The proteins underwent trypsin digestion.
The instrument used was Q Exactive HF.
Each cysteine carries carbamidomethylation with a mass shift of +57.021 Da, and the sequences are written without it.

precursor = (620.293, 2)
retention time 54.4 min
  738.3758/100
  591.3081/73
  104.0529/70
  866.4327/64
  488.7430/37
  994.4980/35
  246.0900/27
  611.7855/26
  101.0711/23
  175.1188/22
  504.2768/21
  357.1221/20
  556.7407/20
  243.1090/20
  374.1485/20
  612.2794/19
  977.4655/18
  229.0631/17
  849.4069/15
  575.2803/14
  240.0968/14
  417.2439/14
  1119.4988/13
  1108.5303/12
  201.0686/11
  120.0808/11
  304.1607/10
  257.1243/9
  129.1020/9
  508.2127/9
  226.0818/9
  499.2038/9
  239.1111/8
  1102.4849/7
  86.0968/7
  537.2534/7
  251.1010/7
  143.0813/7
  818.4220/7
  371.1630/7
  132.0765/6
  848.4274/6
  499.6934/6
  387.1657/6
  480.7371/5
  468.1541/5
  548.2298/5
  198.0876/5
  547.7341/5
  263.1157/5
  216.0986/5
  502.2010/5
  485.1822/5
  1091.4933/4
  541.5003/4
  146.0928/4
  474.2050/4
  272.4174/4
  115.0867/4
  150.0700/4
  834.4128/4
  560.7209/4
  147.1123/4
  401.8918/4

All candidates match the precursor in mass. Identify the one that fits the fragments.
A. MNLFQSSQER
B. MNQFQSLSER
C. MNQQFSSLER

The answer is MNQQFSSLER, option C. The counts of b and y ions that match are 5 for A, 10 for B and 12 for C.

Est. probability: 0.99
Identified fragments: y1 at 175.1188 | y2 at 304.1607 | y3 at 417.2439 | y4 at 504.2768 | y5 at 591.3081 | y6 at 738.3758 | y7 at 866.4327 | y8 at 994.4980 | y9 at 1108.5303 | b2 at 246.0900 | b3 at 374.1485 | b4 at 502.2010 | y7-H2O at 848.4274 | y7-NH3 at 849.4069 | y8-NH3 at 977.4655 | y8-H2O(2+) at 488.7430 | b2-NH3 at 229.0631 | b3-NH3 at 357.1221 | b4-NH3 at 485.1822 | internal NQ at 243.1090 | internal QQ at 257.1243 | imm. L/I at 86.0968 | imm. Q at 101.0711 | imm. M at 104.0529 | imm. F at 120.0808